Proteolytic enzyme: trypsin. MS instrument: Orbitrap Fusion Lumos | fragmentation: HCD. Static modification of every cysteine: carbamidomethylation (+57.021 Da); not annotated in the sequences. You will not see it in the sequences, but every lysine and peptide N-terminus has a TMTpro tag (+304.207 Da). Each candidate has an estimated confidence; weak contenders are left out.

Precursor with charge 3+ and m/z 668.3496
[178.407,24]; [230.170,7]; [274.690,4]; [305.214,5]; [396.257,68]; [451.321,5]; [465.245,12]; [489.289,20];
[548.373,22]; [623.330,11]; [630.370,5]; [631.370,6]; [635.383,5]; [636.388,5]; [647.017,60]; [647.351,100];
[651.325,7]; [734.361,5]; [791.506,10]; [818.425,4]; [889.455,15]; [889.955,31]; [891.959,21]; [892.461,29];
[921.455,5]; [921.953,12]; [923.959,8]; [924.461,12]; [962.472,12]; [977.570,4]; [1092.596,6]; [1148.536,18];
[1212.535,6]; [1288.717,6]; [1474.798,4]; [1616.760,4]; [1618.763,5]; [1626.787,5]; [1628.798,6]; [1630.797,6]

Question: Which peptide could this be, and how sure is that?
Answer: CWM(ox)IDADSRPK - very high

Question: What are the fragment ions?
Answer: 274.690 -> y2++, 305.214 -> intact tag, 396.257 -> y4++, 451.321 -> y1, 465.245 -> b1, 489.289 -> y6++, 548.373 -> y2, 623.330 -> a2, 647.017 -> prec-CH4SO+++, 647.351 -> prec-CH4SO+++ iso1, 651.325 -> b2, 734.361 -> b3-CH4SO, 791.506 -> y4, 962.472 -> b5-CH4SO, 977.570 -> y6, 1092.596 -> y7, 1148.536 -> b7-CH4SO, 1212.535 -> b7, 1288.717 -> y9-CH4SO, 1474.798 -> y10-CH4SO

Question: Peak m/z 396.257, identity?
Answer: At m/z 396.257: y4++, corresponding to the last 4 residues (SRPK), charge 2+.

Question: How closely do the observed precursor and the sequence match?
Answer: Theoretical m/z = 668.3493, thus error = +0.4 ppm.